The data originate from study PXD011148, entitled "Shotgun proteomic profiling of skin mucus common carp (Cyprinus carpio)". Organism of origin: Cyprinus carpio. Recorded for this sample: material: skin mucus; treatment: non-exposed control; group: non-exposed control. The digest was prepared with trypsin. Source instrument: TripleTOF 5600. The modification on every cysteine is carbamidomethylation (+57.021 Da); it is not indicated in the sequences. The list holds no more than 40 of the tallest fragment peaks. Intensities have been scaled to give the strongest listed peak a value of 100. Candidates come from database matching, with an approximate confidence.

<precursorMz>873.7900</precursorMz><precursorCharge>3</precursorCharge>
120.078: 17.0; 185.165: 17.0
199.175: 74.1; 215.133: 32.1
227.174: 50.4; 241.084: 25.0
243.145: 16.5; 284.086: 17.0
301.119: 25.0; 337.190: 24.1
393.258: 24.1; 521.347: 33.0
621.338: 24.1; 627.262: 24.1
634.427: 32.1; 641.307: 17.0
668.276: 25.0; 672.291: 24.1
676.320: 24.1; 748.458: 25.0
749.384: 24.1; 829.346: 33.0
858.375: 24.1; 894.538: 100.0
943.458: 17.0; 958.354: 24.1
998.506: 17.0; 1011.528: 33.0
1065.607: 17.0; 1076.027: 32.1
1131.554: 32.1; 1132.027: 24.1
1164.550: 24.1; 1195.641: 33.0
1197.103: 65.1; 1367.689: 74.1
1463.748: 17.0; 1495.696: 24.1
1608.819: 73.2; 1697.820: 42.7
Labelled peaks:
120.078  Imm-F
227.174  b2
521.347  y4
634.427  y5
894.538  y7
1011.528  b9
1076.027  y19++
1131.554  y20-H2O++
1132.027  y20-NH3++
1195.641  y10
1197.103  y21++
1367.689  y12
1608.819  y14
Likeliest peptide: IIIEEGNEILQGDEGDPYLKFVK - 90%
Modifications: none; Theoretical neutral mass: 2618.3479 Da; Observed mass: 2618.348 Da; Stretches of unproven order: I3-E4, E5-I9, L10-Q11, G12-D13, E14-D16, P17-Y18, K20-K23